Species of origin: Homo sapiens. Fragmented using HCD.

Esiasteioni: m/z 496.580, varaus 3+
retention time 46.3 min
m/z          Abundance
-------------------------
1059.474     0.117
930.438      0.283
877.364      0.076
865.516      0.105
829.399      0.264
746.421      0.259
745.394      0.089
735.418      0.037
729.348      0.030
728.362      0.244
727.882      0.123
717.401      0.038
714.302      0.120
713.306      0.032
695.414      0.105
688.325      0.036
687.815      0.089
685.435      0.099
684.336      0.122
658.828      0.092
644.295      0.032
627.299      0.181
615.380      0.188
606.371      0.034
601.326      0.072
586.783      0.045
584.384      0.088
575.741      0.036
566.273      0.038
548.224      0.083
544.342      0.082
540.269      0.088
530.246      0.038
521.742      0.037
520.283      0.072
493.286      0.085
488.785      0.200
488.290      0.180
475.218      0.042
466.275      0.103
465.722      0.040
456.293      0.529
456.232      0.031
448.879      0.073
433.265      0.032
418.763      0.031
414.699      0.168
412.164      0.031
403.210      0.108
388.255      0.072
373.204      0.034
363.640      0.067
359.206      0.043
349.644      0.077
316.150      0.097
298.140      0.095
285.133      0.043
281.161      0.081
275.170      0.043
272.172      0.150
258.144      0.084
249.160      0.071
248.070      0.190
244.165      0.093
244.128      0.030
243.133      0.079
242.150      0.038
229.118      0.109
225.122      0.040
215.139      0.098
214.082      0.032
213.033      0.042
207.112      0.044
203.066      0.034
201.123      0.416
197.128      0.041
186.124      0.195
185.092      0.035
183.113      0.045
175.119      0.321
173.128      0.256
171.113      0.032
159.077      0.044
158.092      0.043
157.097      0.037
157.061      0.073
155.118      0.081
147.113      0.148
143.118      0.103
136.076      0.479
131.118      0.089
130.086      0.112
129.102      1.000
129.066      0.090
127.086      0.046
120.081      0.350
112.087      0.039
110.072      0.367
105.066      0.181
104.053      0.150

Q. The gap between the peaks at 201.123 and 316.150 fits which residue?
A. Here the gap is 115.027, a match for aspartate (D) with its residue mass of 115.027.

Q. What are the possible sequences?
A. {"LSDLETTTSHMPR": "90%"}

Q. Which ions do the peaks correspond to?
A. 175.12: y1, 272.17: y2, 403.21: y3, 540.27: y4, 627.30: y5, 728.36: y6, 829.40: y7, 930.44: y8, 465.72: y8++, 1059.47: y9, 530.25: y9++, 586.78: y10++, 644.30: y11++, 687.82: y12++, 201.12: b2, 316.15: b3, 158.09: y1-NH3, 521.74: y9-NH3++, 183.11: b2-H2O, 298.14: b3-H2O, 173.13: a2, 104.05: Imm-M, 110.07: Imm-H, 112.09: Imm-R-NH3

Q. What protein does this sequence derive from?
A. Transforming growth factor beta-1-induced transcript 1 protein (TGFB1I1, O43294), residues 8 to 20.

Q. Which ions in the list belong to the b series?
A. b2 and b3.

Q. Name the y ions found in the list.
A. y1, y2, y3, y4, y5, y6, y7, y8, y9, y10, y11 and y12.